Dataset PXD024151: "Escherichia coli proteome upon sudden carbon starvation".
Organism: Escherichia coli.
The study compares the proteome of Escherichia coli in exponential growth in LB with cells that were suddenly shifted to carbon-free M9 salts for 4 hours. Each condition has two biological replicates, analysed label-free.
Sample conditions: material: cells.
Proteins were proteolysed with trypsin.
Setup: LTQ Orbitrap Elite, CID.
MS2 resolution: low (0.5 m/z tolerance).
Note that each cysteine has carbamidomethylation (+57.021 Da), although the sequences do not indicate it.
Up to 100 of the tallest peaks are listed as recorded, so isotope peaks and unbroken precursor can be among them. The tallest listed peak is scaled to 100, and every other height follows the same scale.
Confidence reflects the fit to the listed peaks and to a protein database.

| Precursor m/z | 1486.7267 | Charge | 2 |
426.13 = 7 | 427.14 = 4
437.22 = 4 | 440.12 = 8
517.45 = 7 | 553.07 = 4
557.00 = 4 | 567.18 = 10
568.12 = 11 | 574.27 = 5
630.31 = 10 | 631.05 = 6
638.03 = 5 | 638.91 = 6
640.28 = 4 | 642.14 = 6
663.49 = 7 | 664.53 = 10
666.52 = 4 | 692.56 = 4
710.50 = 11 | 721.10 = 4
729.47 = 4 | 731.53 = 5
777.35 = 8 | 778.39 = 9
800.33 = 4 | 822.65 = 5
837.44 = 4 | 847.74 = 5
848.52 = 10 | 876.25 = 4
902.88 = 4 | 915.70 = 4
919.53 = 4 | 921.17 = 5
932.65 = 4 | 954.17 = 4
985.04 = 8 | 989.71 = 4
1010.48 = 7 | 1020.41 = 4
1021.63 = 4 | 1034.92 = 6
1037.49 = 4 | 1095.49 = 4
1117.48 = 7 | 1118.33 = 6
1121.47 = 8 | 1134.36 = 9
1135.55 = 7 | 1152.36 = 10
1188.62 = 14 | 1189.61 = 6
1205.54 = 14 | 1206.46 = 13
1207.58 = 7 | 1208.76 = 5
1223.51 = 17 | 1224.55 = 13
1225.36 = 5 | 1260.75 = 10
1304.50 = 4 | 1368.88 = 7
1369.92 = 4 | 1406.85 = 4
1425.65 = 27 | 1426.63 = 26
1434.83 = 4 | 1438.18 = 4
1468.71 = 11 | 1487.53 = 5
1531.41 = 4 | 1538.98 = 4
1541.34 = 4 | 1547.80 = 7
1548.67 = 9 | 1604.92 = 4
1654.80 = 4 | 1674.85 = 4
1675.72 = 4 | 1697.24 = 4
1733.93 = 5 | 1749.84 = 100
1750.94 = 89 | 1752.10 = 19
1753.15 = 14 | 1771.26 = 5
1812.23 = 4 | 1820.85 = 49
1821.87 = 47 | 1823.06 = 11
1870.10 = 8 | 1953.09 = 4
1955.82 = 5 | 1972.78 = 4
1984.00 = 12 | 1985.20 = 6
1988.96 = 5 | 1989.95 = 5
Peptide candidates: {"GMNTAVGDEGGYAPNLGSN(-17.03)AEALAVIAEAVK": "unlikely"}
Observed mass: 2971.439 Da
Matched peaks:
630.31 → y6
729.47 → y7
800.33 → y8
1425.65 → y15
1749.84 → y18
1820.85 → y19
1984.00 → y20
574.27 → b6
631.05 → b7
1152.36 → b12
1223.51 → b13
1095.49 → y11-H2O
1134.36 → b12-H2O
1205.54 → b13-H2O
1135.55 → b12-H2O M+1
1224.55 → b13 M+1
1426.63 → y15 M+1
1750.94 → y18 M+1
1821.87 → y19 M+1
1985.20 → y20 M+1